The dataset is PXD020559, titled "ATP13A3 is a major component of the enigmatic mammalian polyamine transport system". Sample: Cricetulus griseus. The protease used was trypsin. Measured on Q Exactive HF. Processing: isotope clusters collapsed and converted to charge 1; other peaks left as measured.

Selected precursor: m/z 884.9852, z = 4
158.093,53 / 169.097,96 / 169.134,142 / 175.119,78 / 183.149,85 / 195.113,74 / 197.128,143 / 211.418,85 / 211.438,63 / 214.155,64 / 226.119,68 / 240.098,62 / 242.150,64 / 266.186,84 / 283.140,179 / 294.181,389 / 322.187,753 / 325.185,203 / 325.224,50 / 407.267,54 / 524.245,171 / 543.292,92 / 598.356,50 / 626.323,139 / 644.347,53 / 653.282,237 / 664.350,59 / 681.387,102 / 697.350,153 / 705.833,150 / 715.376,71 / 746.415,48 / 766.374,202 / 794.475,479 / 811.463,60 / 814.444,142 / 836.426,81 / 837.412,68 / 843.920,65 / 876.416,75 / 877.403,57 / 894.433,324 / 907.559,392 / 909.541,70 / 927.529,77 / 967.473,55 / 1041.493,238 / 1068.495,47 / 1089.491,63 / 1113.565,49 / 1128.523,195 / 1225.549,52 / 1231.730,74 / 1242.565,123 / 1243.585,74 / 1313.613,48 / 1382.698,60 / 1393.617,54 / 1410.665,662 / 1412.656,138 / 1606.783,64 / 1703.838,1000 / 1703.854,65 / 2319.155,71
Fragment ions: y15+ (1703.84), y2+ (322.19), y12+ (1410.67), b7+ (794.48), b8+ (907.56), internal PPV (294.18), y7+ (894.43), y8+ (1041.49), y5+ (653.28), internal PVQ (325.19), y6+ (766.37), y9+ (1128.52), internal PAN (283.14), y4+ (524.25), y12++ (705.83), internal PV (197.13), internal PV-CO (169.13), y10+ (1242.57), b12-NH3++ (681.39), internal PA (169.10), internal PVQFA (543.29), a2+ (183.15), y1+ (175.12), y7-H2O+ (876.42), internal PP (195.11), b11+ (1231.73), y15-NH3++ (843.92), internal QI-CO (214.16), internal QI (242.15), y14+ (1606.78), b15++ (811.46), y7-NH3+ (877.40), internal VLPP (407.27), y12-NH3+ (1393.62), y1-NH3+ (158.09), y10-NH3+ (1225.55), internal PVK (325.22), y11+ (1313.61)
Top candidate: IPVKVEQIPVQFATAVLPPVPANSFQLESDFR (0.99)
Calculated mass: 3535.9079 Da
Error: +1.1 ppm
Neutral mass: 3535.912 Da
Order not fixed by the main ion series: I1-Q7, P9-Q11, F12-A15, V16-L17, P19-V20, S29-D30